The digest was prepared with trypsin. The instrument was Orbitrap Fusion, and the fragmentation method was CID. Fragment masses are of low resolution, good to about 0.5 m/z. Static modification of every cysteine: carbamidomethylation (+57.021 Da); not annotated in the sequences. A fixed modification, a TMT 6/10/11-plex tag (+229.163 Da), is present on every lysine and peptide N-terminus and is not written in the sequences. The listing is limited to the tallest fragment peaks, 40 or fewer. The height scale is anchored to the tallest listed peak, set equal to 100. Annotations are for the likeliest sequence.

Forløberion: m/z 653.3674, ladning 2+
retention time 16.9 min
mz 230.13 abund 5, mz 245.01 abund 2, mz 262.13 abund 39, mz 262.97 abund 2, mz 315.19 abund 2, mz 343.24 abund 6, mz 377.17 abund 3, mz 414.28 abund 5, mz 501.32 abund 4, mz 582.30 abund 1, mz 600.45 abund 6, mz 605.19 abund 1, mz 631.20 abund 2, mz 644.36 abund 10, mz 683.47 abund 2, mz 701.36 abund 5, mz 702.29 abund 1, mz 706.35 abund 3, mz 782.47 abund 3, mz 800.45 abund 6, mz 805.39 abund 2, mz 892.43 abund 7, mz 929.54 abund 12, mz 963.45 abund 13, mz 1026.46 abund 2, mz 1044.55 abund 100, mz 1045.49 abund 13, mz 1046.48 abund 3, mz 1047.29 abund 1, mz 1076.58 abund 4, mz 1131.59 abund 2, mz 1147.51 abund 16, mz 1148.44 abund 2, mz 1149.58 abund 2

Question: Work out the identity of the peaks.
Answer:
y2	262.13
y3	377.17
y6	706.35
y7	805.39
y8	892.43
y9	963.45
b1	343.24
b2	414.28
b3	501.32
b4	600.45
b5	701.36
b6	800.45
b7	929.54
b8	1044.55
b9	1131.59
b5-H2O	683.47
b6-H2O	782.47
b8-H2O	1026.46
a1	315.19
prec-H2O(2+)	644.36
b5 M+1	702.29
b8 M+1	1045.49

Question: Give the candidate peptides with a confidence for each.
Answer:
  LASVTVEDSR, probability 0.99

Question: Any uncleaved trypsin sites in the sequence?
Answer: Missed sites: 0.